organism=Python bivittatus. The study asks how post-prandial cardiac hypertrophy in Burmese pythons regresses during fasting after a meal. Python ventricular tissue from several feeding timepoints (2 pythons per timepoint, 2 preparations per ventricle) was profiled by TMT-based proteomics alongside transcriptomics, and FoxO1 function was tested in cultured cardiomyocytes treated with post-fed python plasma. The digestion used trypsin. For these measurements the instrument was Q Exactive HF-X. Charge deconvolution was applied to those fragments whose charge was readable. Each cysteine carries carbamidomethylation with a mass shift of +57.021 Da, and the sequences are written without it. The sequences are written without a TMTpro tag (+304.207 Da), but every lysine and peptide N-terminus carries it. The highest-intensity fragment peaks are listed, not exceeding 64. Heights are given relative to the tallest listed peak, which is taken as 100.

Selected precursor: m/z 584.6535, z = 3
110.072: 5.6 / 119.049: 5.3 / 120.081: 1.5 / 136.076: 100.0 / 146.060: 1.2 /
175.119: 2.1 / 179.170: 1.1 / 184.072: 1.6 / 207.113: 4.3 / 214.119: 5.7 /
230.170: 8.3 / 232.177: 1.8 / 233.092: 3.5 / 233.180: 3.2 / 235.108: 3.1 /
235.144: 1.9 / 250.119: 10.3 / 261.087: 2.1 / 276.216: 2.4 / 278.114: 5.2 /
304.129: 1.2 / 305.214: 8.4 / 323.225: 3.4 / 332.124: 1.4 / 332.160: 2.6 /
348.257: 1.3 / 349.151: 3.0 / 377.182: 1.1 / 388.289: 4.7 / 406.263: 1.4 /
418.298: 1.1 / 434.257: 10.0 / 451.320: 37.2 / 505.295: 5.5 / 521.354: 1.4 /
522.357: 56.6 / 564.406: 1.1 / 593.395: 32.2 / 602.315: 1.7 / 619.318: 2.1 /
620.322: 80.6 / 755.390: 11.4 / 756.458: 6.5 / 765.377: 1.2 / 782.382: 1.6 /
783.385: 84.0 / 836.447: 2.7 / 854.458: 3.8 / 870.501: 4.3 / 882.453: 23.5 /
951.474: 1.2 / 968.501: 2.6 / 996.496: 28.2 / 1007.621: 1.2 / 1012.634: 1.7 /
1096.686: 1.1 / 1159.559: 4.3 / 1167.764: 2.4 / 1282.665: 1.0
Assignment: EADYVNYAAK, probability 99%
Chemical formula: C67[13C]14H124N14[15N]4O24
Calculated monoisotopic mass: 1750.9387 Da
Precursor error: -0.0 ppm
Matched intensity: 88%
Bonds covered: 9 of 9
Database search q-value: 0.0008
Source protein: Heme-binding protein 1 (HEBP1, A0A9F2KVR3)
Residues: 141-150
Species: Python bivittatus
What each peak is:
mz,ion
136.076,Y immonium
783.385,b4
620.322,b3
522.357,y2
451.320,y1
593.395,y3
996.496,b6
882.453,b5
755.390,a4
250.119,internal NY-CO
434.257,b1
305.214,intact tag
756.458,y4
214.119,internal VN
505.295,b2
278.114,internal NY
207.113,internal YA-CO
870.501,y5
1159.559,b7
854.458,a5
235.108,internal YA
349.151,internal NYA
968.501,a6
602.315,b3-H2O
406.263,a1
765.377,b4-H2O
377.182,internal YVN